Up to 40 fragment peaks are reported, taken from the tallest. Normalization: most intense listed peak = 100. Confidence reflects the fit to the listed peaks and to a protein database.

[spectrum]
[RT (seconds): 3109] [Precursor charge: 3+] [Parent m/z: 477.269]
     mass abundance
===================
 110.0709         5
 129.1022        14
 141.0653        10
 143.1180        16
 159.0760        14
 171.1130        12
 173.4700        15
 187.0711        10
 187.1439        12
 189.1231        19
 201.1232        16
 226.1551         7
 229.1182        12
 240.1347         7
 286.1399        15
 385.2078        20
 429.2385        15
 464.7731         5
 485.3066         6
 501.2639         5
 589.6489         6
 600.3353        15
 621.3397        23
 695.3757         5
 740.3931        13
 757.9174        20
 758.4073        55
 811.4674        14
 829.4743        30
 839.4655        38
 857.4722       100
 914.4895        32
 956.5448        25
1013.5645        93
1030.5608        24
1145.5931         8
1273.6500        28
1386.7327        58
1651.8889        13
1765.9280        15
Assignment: KKEDVGTVVGIDLG
Confidence: near certain, 99%
Other contenders: none
Modified residues: none | Calculated mass: 1428.7824 Da | Explained intensity: 64% | Bond coverage: 8 of 13 | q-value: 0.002 | Neutral mass: 1428.785 Da
What each peak is:
129.1022 → b2++
141.0653 → int GT-H2O
159.0760 → int GT
171.1130 → y2-H2O+
189.1231 → y2+
201.1232 → int TV
229.1182 → int ID
286.1399 → y3-H2O+
385.2078 → int VGID
429.2385 → b8++
501.2639 → b4+
600.3353 → b5+
621.3397 → b12++
740.3931 → b7-H2O+
758.4073 → b7+
829.4743 → a8+
839.4655 → b8-H2O+
857.4722 → b8+
956.5448 → b9+
1013.5645 → b10+

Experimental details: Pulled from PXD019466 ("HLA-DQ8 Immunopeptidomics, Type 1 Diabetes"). The sample was prepared from Homo sapiens. Experimental condition: material: B lymphoblastoid cells (EBV-transformed), HLA-DQ8 immunopurified peptides; extract: anti-HLA-DQ immunoaffinity, acid elution. Undigested sample; no protease applied. Instrument of acquisition: Orbitrap Fusion.